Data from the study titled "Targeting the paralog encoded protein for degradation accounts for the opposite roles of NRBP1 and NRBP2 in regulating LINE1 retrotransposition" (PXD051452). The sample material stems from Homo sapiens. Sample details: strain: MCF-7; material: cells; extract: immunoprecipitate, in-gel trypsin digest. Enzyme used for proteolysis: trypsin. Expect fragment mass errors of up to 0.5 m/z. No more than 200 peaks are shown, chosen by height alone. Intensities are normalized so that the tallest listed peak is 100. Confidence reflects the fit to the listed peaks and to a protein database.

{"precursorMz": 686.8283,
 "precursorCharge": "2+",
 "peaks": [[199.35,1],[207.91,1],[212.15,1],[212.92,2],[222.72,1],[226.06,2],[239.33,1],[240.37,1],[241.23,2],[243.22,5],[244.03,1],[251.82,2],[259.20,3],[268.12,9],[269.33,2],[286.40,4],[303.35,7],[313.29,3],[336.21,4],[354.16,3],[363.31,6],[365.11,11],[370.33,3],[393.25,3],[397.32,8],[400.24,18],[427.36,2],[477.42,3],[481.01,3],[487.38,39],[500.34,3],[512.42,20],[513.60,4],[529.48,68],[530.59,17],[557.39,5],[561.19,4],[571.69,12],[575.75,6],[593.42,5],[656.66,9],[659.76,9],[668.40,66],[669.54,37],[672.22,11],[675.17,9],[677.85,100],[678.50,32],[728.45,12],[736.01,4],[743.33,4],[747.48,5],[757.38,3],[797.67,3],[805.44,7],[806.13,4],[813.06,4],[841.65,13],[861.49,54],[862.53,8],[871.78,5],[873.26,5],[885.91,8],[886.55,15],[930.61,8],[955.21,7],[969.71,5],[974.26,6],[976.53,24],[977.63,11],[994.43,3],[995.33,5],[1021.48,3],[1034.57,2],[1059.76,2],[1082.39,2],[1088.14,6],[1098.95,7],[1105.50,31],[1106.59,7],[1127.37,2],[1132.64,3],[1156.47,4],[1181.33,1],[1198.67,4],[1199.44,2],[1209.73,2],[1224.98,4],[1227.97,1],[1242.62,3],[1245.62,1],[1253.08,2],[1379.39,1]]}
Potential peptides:
1. [+26.0157]-LQEDPNYSPQR	90%
Precursor mass error: +0.1 ppm; Matched intensity: 42%; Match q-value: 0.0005; Taxon: Homo sapiens; Precursor neutral mass: 1371.642 Da; Order not fixed by the main ion series: L1-Q2, P5-Y7
Marked peaks: 677.85 -> precursor-H2O(2+), 861.49 -> y7, 487.38 -> y4, 1105.50 -> y9, 976.53 -> y8, 512.42 -> b4, 400.24 -> y3, 886.55 -> b7, 977.63 -> y8 iso1, 268.12 -> b2, 862.53 -> y7 iso1, 397.32 -> b3, 1106.59 -> y9 iso1, 303.35 -> y2, 747.48 -> y6-NH3, 1198.67 -> b10, 513.60 -> b4 iso1